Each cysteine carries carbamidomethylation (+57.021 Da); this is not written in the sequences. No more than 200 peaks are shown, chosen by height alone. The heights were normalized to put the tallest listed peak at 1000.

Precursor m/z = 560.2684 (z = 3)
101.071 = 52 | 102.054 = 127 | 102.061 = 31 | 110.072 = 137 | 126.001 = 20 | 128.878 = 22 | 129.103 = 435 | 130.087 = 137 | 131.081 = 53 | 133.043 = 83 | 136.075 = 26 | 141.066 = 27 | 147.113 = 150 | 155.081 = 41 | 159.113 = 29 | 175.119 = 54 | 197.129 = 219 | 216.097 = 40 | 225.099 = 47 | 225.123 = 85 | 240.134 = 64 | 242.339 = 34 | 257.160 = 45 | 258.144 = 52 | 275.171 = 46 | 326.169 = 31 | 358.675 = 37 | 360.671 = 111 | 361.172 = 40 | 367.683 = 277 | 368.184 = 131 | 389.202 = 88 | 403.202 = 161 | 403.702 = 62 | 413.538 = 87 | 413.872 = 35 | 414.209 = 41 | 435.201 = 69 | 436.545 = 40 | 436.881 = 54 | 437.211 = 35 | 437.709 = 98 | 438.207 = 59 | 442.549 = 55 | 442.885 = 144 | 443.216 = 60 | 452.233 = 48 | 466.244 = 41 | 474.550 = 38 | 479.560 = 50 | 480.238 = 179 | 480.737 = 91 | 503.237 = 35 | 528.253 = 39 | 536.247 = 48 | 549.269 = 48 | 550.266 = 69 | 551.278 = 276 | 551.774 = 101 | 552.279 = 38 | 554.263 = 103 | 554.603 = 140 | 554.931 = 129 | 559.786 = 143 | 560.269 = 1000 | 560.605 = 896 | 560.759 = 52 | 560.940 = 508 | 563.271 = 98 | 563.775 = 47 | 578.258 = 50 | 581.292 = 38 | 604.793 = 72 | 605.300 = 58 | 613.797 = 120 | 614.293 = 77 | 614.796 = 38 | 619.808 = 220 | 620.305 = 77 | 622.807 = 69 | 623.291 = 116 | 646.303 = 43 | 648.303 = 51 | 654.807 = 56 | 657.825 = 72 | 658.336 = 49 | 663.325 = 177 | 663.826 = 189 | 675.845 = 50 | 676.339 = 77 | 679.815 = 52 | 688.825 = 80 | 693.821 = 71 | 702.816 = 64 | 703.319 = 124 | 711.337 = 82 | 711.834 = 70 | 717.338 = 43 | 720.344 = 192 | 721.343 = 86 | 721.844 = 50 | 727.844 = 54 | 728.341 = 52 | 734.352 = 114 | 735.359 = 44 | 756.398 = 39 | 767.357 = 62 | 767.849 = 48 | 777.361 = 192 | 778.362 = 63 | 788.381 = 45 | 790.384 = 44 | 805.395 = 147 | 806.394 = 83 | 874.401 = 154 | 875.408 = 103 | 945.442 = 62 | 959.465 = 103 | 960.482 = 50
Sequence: [Gln->pyro-Glu]-QLESHRAPGPSTCQK (very strong)
PTMs: cyclisation to pyroglutamate on the N-terminus; Monoisotopic mass: 1677.7893 Da; Bond coverage: 13 of 14; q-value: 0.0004; From protein: A-kinase anchor protein 4 (AKAP4, Q5JQC9); Protein positions: 600-614; Species: Homo sapiens; Order taken from the database: Q1-L2
Peak assignments: 147.11 (y1) | 275.17 (y2) | 435.20 (y3) | 536.25 (y4) | 623.29 (y5) | 720.34 (y6) | 360.67 (y6++) | 777.36 (y7) | 874.40 (y8) | 437.71 (y8++) | 945.44 (y9) | 551.28 (y10++) | 619.81 (y11++) | 663.33 (y12++) | 442.55 (y12+++) | 727.84 (y13++) | 225.12 (b2) | 578.26 (b5) | 734.35 (b6) | 367.68 (b6++) | 805.40 (b7) | 403.20 (b7++) | 959.47 (b9) | 480.24 (b9++) | 622.81 (b12++) | 702.82 (b13++) | 129.10 (y1-H2O) | 130.09 (y1-NH3) | 257.16 (y2-H2O) | 258.14 (y2-NH3) | 703.32 (y6-NH3) | 654.81 (y12-NH3++) | 717.34 (b6-NH3) | 358.68 (b6-H2O++) | 788.38 (b7-NH3) | 563.27 (b11-H2O++) | 613.80 (b12-H2O++) | 693.82 (b13-H2O++) | 197.13 (a2) | 326.17 (a3) | 550.27 (a5) | 554.26 (p-H2O+++) | 554.60 (p-NH3+++) | 560.27 (p+++) | 155.08 (int PG) | 225.10 (int SH) | 101.07 (imm. Q) | 102.05 (imm. E) | 110.07 (imm. H) | 133.04 (imm. C(cam)) | 361.17 (y6++ iso1) | 368.18 (b6++ iso1) | 403.70 (b7++ iso1) | 438.21 (y8++ iso1) | 480.74 (b9++ iso1) | 551.77 (y10++ iso1) | 552.28 (y10++ iso2) | 560.61 (p+++ iso1) | 560.94 (p+++ iso2) | 563.78 (b11-H2O++ iso1) | 620.31 (y11++ iso1) | 663.83 (y12++ iso1) | 721.34 (y6 iso1) | 728.34 (y13++ iso1) | 735.36 (b6 iso1) | 778.36 (y7 iso1) | 806.39 (b7 iso1) | 875.41 (y8 iso1)

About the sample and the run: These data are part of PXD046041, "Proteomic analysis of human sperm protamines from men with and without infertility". Taxon: Homo sapiens. The study assesses protamine isoforms and post-translational modifications in human sperm to find how they differ in infertile men with reduced sperm motility or low sperm count. Sperm from fertile normozoospermic men, infertile asthenozoospermic men and infertile oligoasthenoteratozoospermic men were analysed by top-down and bottom-up LC-MS. These bottom-up runs digest gel-isolated protamine bands with trypsin, chymotrypsin or elastase. Sample conditions: material: sperm; extract: acid-extracted protamines, gel bands of protamine 1 and 2. Digestion was done with trypsin. Instrument: Orbitrap Fusion Lumos.